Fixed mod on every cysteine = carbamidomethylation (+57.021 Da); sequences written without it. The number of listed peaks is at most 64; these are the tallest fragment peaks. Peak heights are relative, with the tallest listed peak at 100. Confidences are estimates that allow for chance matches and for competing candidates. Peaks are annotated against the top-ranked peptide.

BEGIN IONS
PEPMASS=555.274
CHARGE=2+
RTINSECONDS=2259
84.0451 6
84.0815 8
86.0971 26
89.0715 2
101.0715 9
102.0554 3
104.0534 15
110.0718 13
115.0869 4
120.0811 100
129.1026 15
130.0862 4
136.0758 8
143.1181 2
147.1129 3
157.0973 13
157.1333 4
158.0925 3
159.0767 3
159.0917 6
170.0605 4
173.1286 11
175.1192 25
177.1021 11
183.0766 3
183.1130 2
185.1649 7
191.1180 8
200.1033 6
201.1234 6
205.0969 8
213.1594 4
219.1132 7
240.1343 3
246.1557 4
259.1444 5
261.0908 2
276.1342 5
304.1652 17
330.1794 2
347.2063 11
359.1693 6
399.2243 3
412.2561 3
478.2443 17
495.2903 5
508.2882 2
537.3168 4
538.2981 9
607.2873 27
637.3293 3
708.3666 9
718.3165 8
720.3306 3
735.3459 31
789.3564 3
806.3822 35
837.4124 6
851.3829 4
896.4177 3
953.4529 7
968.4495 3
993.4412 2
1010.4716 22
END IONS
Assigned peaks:
* 84.0451 = imm(E-H2O)
* 101.0715 = imm(Q)
* 102.0554 = imm(E)
* 104.0534 = imm(M)
* 120.0811 = imm(F)
* 129.1026 = a2+
* 157.0973 = b2+
* 158.0925 = y1-NH3+
* 175.1192 = y1+
* 177.1021 = int GF-CO
* 191.1180 = int FA-CO
* 200.1033 = int AQ
* 205.0969 = int GF
* 219.1132 = int FA
* 246.1557 = y2+
* 261.0908 = int EM
* 276.1342 = int GFA
* 304.1652 = b3+
* 330.1794 = y3-NH3+
* 347.2063 = y3+
* 359.1693 = y6-H2O++
* 478.2443 = y4+
* 607.2873 = y5+
* 718.3165 = y6-NH3+
* 735.3459 = y6+
* 789.3564 = y7-NH3+
* 806.3822 = y7+
* 953.4529 = y8+
* 993.4412 = y9-NH3+
* 1010.4716 = y9+
Proposed peptides: {"VGFAQEMTAR": "99%"}
Modified residues: none
Explained intensity: 70%
Backbone bonds with an ion: 9 of 9
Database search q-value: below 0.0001
Organism: Myxococcus xanthus
Probable co-eluting peptide: AAMEAEFVSR, charge 2, m/z 555.77; its peaks: y4+ 508.2882, y5+ 637.3293, y6+ 708.3666, y7+ 837.4124, y8+ 968.4495

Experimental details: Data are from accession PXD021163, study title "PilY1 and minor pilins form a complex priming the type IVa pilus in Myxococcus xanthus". The sample was prepared from Myxococcus xanthus DK 1622. Experimental condition: strain: DK1622 derivative. Digestion enzyme: trypsin. Note that the instrument was Q Exactive.